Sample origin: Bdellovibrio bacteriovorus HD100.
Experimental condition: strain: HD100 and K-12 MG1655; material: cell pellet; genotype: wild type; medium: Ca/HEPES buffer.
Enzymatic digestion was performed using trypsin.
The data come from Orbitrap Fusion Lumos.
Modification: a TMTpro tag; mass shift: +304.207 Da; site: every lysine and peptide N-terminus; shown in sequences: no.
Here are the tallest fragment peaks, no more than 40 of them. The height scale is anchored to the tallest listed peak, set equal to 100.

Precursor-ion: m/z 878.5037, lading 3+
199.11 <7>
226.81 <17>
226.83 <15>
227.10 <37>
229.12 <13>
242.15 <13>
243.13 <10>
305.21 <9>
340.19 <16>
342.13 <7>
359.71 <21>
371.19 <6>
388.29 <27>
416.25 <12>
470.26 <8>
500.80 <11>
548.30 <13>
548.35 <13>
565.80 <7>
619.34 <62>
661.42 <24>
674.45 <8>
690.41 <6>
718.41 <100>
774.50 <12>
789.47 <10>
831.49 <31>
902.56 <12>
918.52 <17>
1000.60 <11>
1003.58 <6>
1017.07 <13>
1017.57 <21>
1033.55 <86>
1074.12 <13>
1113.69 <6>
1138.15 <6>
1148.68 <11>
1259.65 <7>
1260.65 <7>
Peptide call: GGEAVLSDPELLDKIQLEV (confidence 0.99)
Modified residues: only the fixed ones; Monoisotopic mass: 2632.4820 Da; Error: +2.7 ppm; Explained intensity: 77%; Backbone bonds with an ion: 9 of 18; From protein: Cell shape-determining protein MreB (mreB, Q6MMA0); Position in protein: 329-347
Identified fragments:
199.11  int PE-CO
227.10  int PE
229.12  y2-H2O
242.15  int IQ
243.13  int EL
305.21  whole tag
340.19  int PEL
342.13  int DPE
371.19  int QLE
470.26  y4-H2O
548.30  b3
619.34  b4
661.42  int LDK
674.45  int KIQ
690.41  a5
718.41  b5
774.50  int LLDK
789.47  int DKIQ
831.49  b6
918.52  b7
1000.60  int PELLDK
1017.07  b14 2+
1017.57  b14 2+ isotope
1033.55  b8
1148.68  y7
1259.65  b10
1260.65  b10 isotope